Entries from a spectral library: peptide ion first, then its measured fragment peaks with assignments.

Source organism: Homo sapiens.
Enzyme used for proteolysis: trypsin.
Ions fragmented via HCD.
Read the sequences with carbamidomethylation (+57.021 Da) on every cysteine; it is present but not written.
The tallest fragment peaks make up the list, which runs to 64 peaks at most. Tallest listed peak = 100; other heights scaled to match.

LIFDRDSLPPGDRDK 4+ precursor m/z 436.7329
m/z 743.4429 intensiteit 100
m/z 687.3442 intensiteit 66 (y6)
m/z 734.3492 intensiteit 47
m/z 392.7023 intensiteit 36 (y7^2)
m/z 199.1812 intensiteit 30 (a2)
m/z 706.3545 intensiteit 17
m/z 353.6807 intensiteit 15
m/z 784.3973 intensiteit 15 (y7)
m/z 847.4330 intensiteit 14 (b7)
m/z 136.0762 intensiteit 13
m/z 621.2639 intensiteit 11
m/z 344.1760 intensiteit 10 (y6^2)
m/z 590.2912 intensiteit 10 (y5)
m/z 672.4077 intensiteit 9
m/z 559.2470 intensiteit 9
m/z 402.2079 intensiteit 7
m/z 175.1196 intensiteit 7
m/z 328.6545 intensiteit 6
m/z 819.4364 intensiteit 6 (a7)
m/z 129.1028 intensiteit 5 (y1-18)
m/z 708.4081 intensiteit 5
m/z 120.0814 intensiteit 5 (imm F)
m/z 669.3331 intensiteit 4 (y6-18)
m/z 227.1763 intensiteit 4 (b2)
m/z 716.3384 intensiteit 4
m/z 255.1463 intensiteit 4
m/z 506.5848 intensiteit 4 (y13^3)
m/z 587.2816 intensiteit 3
m/z 670.3262 intensiteit 3
m/z 541.2382 intensiteit 3 (int(PGDRD))
m/z 704.3396 intensiteit 3
m/z 418.2430 intensiteit 3 (y3)
m/z 383.6966 intensiteit 3 (y7-18^2)
m/z 410.2231 intensiteit 3
m/z 725.4379 intensiteit 3
m/z 147.1134 intensiteit 3 (y1)
m/z 771.4443 intensiteit 3
m/z 650.3926 intensiteit 2
m/z 571.3580 intensiteit 2
m/z 603.2543 intensiteit 2
m/z 656.3040 intensiteit 2
m/z 272.1726 intensiteit 2
m/z 718.3208 intensiteit 2
m/z 319.6501 intensiteit 2
m/z 221.0924 intensiteit 2
m/z 416.2061 intensiteit 2
m/z 638.2908 intensiteit 2 (int(PPGDRD))
m/z 130.0871 intensiteit 2 (y1-17)
m/z 204.1349 intensiteit 2
m/z 472.2888 intensiteit 2
m/z 766.3793 intensiteit 2 (y7-18)
m/z 317.2190 intensiteit 2
m/z 593.2656 intensiteit 2
m/z 199.1442 intensiteit 2
m/z 588.2756 intensiteit 2
m/z 335.1707 intensiteit 2 (y6-18^2)
m/z 686.3200 intensiteit 2
m/z 426.2138 intensiteit 2 (int(PGDR))
m/z 685.8509 intensiteit 2
m/z 380.2087 intensiteit 2
m/z 462.1943 intensiteit 2
m/z 173.1293 intensiteit 2
m/z 384.1934 intensiteit 2 (y7-17^2)
m/z 534.2325 intensiteit 2 (int(FDRD))
Confidence: confident, 99%